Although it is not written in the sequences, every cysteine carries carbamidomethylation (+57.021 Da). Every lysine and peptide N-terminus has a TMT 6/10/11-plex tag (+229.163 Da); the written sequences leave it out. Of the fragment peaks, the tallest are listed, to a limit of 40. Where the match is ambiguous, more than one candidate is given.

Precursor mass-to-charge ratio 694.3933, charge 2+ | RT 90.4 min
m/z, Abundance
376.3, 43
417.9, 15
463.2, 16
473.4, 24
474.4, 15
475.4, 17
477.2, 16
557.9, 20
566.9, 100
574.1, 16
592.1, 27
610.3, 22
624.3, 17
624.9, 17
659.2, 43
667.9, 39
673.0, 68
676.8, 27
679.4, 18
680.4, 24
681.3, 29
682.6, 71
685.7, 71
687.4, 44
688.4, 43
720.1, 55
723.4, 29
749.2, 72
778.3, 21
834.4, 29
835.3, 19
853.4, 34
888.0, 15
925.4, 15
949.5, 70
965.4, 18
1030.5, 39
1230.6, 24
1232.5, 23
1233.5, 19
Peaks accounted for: 376.3 = y1, 463.2 = y2, 610.3 = y3, 723.4 = y4, 1030.5 = y6, 778.3 = b4, 925.4 = b5, 853.4 = y5-NH3, 685.7 = prec-H2O²⁺
Peptide matches: {"QCFLFSK": "firm, 98%"}
Elemental formula: C59[13C]8H104N12[15N]2O15S; Theoretical neutral mass: 1386.7735 Da; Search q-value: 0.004; Source protein: Ras-specific guanine nucleotide-releasing factor 1 (Rasgrf1, P27671); Location: 495-501; Organism: Mus musculus; Order taken from the database: C2-F3

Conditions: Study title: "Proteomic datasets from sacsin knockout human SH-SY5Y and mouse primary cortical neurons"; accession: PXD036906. The sample was obtained from Mus musculus. Digestion was done with trypsin. Spectra were acquired by CID fragmentation. Low-resolution MS/MS; allow 0.5 m/z on fragment masses.